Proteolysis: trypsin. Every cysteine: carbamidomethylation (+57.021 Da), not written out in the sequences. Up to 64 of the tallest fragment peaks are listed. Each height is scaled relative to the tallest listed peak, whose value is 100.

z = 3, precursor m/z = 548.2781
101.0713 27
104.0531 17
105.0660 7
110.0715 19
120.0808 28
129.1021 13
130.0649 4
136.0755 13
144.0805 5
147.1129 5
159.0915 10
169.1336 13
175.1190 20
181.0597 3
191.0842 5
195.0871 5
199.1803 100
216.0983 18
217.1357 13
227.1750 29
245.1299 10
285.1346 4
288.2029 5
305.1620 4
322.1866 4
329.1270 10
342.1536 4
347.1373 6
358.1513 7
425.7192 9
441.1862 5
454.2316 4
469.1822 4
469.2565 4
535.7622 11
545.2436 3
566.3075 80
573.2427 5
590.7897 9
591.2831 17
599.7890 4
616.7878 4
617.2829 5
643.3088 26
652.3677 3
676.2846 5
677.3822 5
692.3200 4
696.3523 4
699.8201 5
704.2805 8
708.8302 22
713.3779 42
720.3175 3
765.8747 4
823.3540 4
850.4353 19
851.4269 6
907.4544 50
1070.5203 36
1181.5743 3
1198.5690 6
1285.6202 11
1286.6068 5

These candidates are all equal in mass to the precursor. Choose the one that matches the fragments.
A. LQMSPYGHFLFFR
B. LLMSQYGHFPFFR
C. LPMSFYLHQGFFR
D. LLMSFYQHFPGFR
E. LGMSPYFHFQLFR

Final answer: B, LLMSQYGHFPFFR. Matching the b and y ions to the spectrum gives 3 for A, 17 for B, 3 for C, 8 for D and 2 for E.

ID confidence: 99%
Peak assignments: Imm-Q at 101.0713; Imm-M at 104.0531; Imm-H at 110.0715; Imm-F at 120.0808; Imm-Y at 136.0755; y1 at 175.1190; internal GH at 195.0871; a2 at 199.1803; internal SQ at 216.0983; internal LM-CO at 217.1357; b2 at 227.1750; internal LM at 245.1299; internal HF at 285.1346; y2-NH3 at 305.1620; y2 at 322.1866; internal MSQ-H2O at 329.1270; internal GHF at 342.1536; internal MSQ at 347.1373; internal YGH at 358.1513; y6^2 at 425.7192; y7^2 at 454.2316; y3 at 469.2565; y8^2 at 535.7622; y4 at 566.3075; y9-NH3^2 at 591.2831; y9^2 at 599.7890; y10^2 at 643.3088; y5-NH3 at 696.3523; y11-H2O^2 at 699.8201; y11^2 at 708.8302; y5 at 713.3779; y6 at 850.4353; y7 at 907.4544; y8 at 1070.5203; y9 at 1198.5690; y10 at 1285.6202